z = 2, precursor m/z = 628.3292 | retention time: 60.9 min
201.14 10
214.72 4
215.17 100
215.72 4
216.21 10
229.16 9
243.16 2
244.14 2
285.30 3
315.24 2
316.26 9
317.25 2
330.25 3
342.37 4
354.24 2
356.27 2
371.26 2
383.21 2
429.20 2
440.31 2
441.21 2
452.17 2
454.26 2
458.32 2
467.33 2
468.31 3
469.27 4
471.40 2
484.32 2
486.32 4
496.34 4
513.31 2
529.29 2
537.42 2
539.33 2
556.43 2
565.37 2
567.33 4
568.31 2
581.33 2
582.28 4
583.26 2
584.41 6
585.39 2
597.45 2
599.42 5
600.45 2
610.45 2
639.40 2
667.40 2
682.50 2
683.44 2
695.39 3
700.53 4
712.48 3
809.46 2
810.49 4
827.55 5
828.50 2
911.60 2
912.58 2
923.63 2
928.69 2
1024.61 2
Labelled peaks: 215.17 (y2 +PV), 316.26 (y3 +T), 229.16 (b2 +DL), 342.37 (b3 +I), 513.31 (b5 +GN), 584.41 (b6 +A), 712.48 (b7 +Q), 827.55 (b8 +D), 496.34 (b5-NH3), 567.33 (b6-NH3), 695.39 (b7-NH3), 810.49 (b8-NH3), 1024.61 (b10-NH3), 201.14 (a2), 568.31 (b6-NH3 isotope), 585.39 (b6 isotope), 828.50 (b8 isotope)
Best candidate: DLIGNAQDITPV
Probability correct: 0.99
Alternative assignments: none in contention
Modified residues: none | Molecular formula: C54H90N14O20 | Monoisotopic mass: 1254.6456 Da | Share of listed intensity explained: 60% | Backbone bonds with an ion: 8 of 11 | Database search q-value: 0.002 | Measured neutral mass: 1254.644 Da | Stretches of unproven order: D1-L2, G4-N5, P11-V12

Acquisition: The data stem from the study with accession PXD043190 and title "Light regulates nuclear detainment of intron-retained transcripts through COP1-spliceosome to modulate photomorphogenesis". The biological material was derived from Arabidopsis thaliana. The sample: genotype: DCS4 overexpression (Flag tag); treatment: immunoprecipitation bait DCS4 (Flag tag). Digest: trypsin. Instrument: Orbitrap Fusion (fragmentation by HCD). Low-resolution MS/MS; allow 0.5 m/z on fragment masses.